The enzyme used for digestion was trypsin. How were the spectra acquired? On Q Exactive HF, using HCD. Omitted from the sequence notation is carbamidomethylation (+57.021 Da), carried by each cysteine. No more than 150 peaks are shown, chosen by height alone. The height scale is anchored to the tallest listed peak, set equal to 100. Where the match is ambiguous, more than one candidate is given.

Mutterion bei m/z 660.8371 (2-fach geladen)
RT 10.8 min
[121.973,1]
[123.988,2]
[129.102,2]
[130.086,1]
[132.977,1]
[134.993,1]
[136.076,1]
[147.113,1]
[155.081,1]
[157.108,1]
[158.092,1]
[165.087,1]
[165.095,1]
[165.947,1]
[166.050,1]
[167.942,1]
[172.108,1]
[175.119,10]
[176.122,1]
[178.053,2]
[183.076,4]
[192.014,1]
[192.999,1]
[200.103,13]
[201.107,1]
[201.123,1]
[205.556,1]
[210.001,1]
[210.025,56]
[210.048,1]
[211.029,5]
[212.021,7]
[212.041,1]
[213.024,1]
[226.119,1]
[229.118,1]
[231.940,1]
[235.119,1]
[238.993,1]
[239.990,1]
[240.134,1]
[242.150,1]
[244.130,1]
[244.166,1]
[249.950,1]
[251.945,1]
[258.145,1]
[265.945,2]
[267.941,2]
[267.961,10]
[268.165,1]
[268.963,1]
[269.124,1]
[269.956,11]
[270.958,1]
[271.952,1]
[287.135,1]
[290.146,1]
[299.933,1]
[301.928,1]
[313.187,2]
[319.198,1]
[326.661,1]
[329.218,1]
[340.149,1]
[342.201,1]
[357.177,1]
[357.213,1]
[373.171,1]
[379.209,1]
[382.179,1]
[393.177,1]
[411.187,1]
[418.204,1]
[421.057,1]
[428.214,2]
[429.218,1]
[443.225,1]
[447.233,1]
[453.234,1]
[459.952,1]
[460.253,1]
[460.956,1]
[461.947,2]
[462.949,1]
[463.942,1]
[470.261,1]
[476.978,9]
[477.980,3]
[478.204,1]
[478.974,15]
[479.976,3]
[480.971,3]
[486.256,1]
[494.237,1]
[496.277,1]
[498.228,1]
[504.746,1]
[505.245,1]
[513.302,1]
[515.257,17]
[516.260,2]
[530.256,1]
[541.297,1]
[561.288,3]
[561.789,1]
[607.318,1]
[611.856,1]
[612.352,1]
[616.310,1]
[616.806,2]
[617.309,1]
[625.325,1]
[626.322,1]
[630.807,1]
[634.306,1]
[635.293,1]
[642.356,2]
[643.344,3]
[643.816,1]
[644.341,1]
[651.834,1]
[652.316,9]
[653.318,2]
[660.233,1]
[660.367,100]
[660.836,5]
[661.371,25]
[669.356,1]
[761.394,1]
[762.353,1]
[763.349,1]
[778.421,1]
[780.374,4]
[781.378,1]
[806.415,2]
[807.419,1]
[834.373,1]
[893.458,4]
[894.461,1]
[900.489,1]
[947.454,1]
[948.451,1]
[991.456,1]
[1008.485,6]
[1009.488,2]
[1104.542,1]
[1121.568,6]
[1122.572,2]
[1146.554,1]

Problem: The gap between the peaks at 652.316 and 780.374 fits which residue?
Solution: The step is 128.058; glutamine (Q) has residue mass 128.059 and matches it.

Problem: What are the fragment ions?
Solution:
m/z 157.108: y1-H2O
m/z 158.092: y1-NH3
m/z 172.108: a2
m/z 175.119: y1
m/z 176.122: y1 13C
m/z 183.076: b2-NH3
m/z 200.103: b2
m/z 201.107: b2 13C
m/z 290.146: y2
m/z 313.187: b3
m/z 326.661: y5^2
m/z 342.201: int LDL
m/z 357.177: int QLD
m/z 379.209: int LQH
m/z 382.179: y6-NH3^2
m/z 411.187: b4-NH3
m/z 418.204: y3
m/z 428.214: b4
m/z 429.218: b4 13C
m/z 447.233: y7^2
m/z 470.261: int QLDL
m/z 478.204: int HPQD
m/z 494.237: int DLQH
m/z 498.228: y4-NH3
m/z 504.746: y8^2
m/z 505.245: y8^2 13C
m/z 513.302: a5
m/z 515.257: y4
m/z 516.260: y4 13C
m/z 541.297: b5
m/z 561.288: y9^2
m/z 561.789: y9^2 13C
m/z 616.310: y10-H2O^2
m/z 616.806: y10-NH3^2
m/z 617.309: y10-NH3^2 13C
m/z 634.306: y5-H2O
m/z 635.293: y5-NH3
m/z 651.834: prec-H2O^2
m/z 652.316: y5
m/z 653.318: y5 13C
m/z 660.836: prec^2
m/z 669.356: b6
m/z 763.349: y6-NH3
m/z 778.421: a7
m/z 780.374: y6
m/z 781.378: y6 13C
m/z 806.415: b7
m/z 807.419: b7 13C
m/z 893.458: y7
m/z 894.461: y7 13C
m/z 991.456: y8-NH3
m/z 1008.485: y8
m/z 1009.488: y8 13C
m/z 1104.542: y9-NH3
m/z 1121.568: y9
m/z 1122.572: y9 13C
m/z 1146.554: b10

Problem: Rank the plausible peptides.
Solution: {"AQLDLQHPQDR": 0.99}

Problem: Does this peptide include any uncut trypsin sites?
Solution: No missed sites.

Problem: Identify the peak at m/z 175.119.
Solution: m/z 175.119 is labelled y1, which refers to the last residue (R), charge 1+.